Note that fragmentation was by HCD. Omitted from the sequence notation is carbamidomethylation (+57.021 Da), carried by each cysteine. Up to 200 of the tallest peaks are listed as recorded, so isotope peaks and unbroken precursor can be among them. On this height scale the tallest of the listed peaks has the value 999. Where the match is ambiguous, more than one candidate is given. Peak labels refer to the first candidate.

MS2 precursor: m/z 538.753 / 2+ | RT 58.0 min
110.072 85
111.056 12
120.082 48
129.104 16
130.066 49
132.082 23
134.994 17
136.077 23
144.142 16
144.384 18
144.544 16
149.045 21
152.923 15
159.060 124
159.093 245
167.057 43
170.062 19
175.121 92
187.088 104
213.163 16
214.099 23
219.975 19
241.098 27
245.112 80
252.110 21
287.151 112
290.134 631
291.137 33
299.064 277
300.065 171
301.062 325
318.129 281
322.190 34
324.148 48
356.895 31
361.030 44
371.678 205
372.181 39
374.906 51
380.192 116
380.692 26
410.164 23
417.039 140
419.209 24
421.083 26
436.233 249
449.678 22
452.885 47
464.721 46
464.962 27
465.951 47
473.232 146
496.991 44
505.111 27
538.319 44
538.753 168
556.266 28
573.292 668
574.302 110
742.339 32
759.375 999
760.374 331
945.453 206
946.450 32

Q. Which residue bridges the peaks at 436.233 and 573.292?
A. The gap amounts to 137.059; the matching residue is histidine (H) at residue mass 137.059.

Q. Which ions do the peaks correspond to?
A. y1 = 175.121 | y2 = 322.190 | y3 = 436.233 | y4 = 573.292 | y4^2 = 287.151 | y5 = 759.375 | y5^2 = 380.192 | y6 = 945.453 | y6^2 = 473.232 | b2 = 318.129 | y3-NH3 = 419.209 | y4-NH3 = 556.266 | y5-NH3 = 742.339 | y5-NH3^2 = 371.678 | y6-NH3^2 = 464.721 | a2 = 290.134 | precursor^2 = 538.753 | internal HN = 252.110 | internal WH = 324.148 | immonium H = 110.072 | immonium F = 120.082 | immonium W = 159.093 | a2 13C = 291.137 | y5-NH3^2 13C = 372.181 | y5^2 13C = 380.692 | y5 13C = 760.374 | y6 13C = 946.450

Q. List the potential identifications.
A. MWWHNFR (99%)

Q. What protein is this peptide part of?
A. Protein arginine N-methyltransferase 5 (PRMT5, O14744), residues 187 to 193.

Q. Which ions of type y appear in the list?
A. y1, y2, y3, y4, y5 and y6.